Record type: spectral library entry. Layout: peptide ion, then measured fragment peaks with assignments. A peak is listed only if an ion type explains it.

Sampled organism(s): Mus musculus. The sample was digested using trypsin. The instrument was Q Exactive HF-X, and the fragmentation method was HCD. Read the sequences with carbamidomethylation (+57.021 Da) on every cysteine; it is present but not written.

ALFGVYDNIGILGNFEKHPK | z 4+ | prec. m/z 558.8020
102.055 / 13 = imm E; 120.081 / 50 = imm F; 129.103 / 25 = y1-H2O; 136.076 / 25 = imm Y; 143.118 / 22 = int(IG-CO); 147.113 / 9 = y1
157.134 / 64 = a2; 171.113 / 10 = int(IG); 185.129 / 26 = b2; 205.098 / 16 = int(FG); 244.166 / 37 = y2; 381.225 / 11 = y3
393.141 / 9 = int(YDN); 460.291 / 8 = a5; 478.752 / 24 = y8²⁺; 488.288 / 11 = b5; 535.295 / 44 = y9²⁺; 591.834 / 11 = y10²⁺
620.346 / 100 = y11²⁺; 791.424 / 10 = y14²⁺; 872.957 / 13 = y15²⁺; 880.417 / 9 = b8; 956.496 / 19 = y8
Estimated probability: 0.99

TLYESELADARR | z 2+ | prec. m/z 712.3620
112.087 / 15 = imm R-NH3; 136.076 / 54 = imm Y; 175.119 / 89 = y1; 187.144 / 95 = a2; 215.139 / 68 = b2; 293.112 / 21 = int(YE)
378.201 / 20 = b3; 402.258 / 100 = y3; 459.245 / 44 = y8²⁺; 489.240 / 14 = b4-H2O; 500.257 / 12 = y4-NH3; 571.297 / 16 = y5-NH3
605.298 / 68 = y10²⁺; 701.413 / 14 = y6; 703.358 / 39 = precursor-H2O²⁺; 703.856 / 41 = precursor-NH3²⁺; 900.448 / 29 = y8-NH3; 917.479 / 14 = y8
1029.493 / 14 = y9-NH3; 1192.560 / 28 = y10-NH3; 1249.606 / 21 = b11
Estimated probability: 0.99